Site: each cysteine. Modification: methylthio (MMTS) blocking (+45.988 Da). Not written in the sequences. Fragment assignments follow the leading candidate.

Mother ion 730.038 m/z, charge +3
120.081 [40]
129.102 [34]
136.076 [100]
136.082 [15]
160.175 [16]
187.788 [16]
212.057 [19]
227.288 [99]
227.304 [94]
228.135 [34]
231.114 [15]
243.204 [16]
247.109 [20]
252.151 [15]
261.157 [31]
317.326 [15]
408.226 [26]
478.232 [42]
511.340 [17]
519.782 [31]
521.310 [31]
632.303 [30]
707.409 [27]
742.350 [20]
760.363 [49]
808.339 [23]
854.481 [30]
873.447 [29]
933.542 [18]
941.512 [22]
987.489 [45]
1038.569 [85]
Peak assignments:
120.081  immonium F
129.102  y1-H2O
136.076  immonium Y
228.135  int LN
261.157  y3
408.226  y4
478.232  b4
519.782  y10++
521.310  y5
632.303  b6
707.409  y7
742.350  b7-H2O
760.363  b7
854.481  y8
873.447  b8
941.512  y9
987.489  b9
1038.569  y10
Proposed sequence: KFSDPGQLNYPSFSVLFGGK
ID confidence: confident
Other candidates: n/a
Mods: none; Molecular formula: C103H150N24O29; Intensity explained: 64%; Cleavages seen: 12 of 19; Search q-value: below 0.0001; Precursor neutral mass: 2187.092 Da

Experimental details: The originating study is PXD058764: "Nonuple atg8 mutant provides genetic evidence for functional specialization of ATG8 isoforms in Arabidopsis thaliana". Source species: Arabidopsis thaliana. Sample details: strain: Col-0; material: seedlings, 7-day-old; extract: streptavidin pull-down of biotinylated proteins, on-bead trypsin digest. Peptides were produced with trypsin as the protease. MS2 spectra: HCD, acquired on Orbitrap Exploris 480.